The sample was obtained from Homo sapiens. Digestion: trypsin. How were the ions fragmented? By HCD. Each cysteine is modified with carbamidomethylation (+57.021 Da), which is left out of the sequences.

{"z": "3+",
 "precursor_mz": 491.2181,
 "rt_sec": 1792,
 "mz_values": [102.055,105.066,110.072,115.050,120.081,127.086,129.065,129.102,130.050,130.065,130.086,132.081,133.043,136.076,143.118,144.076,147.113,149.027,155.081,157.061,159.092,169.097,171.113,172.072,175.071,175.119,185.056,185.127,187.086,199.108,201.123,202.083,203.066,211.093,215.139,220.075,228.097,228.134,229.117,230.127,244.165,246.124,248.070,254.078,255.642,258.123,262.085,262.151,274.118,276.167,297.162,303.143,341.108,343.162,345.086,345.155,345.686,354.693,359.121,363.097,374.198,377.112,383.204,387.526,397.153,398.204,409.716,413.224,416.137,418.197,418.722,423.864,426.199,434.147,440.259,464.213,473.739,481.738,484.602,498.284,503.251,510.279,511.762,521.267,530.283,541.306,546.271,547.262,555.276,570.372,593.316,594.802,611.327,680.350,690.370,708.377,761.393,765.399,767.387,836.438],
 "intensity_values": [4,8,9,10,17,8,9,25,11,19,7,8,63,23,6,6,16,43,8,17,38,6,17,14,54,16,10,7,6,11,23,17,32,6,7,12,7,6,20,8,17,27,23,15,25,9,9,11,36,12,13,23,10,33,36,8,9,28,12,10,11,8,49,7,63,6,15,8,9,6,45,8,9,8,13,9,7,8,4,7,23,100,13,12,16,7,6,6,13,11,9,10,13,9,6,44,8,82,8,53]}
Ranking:
1. DSCSWAGPTPHTR [confident]
PTMs: only the fixed ones
Formula: C61H90N20O21S
Calculated monoisotopic mass: 1470.6310 Da
Explained intensity: 60%
Bonds covered: 11 of 12
From protein: Zinc finger protein GLI2 (GLI2, P10070)
Order not shown by the fragments: D1-S2
Peak identities:
mz,ion
175.119,y1 +R
276.167,y2 +T
413.224,y3 +H
510.279,y4 +P
255.642,y4^2
611.327,y5 +T
708.377,y6 +P
354.693,y6^2
765.399,y7 +G
383.204,y7^2
836.438,y8 +A
418.722,y8^2
511.762,y9^2 +W
555.276,y10^2 +S
423.864,y11^3 +C
203.066,b2 +DS
363.097,b3 +C
593.316,y5-18
297.162,y5-18^2
690.370,y6-18
345.686,y6-18^2
374.198,y7-18^2
409.716,y8-18^2
503.251,y9-17^2
546.271,y10-18^2
185.056,b2-18
345.086,b3-18
175.071,a2
127.086,internal GP-28
129.065,internal AG
155.081,internal GP
171.113,internal PT-28
199.108,internal PT
220.075,internal SC-28
230.127,internal WA-28
246.124,internal SW-28
248.070,internal SC
258.123,internal WA
274.118,internal SW
345.155,internal SWA
416.137,internal CSW-18
434.147,internal CSW
110.072,imm. H
133.043,imm. C(cam)
159.092,imm. W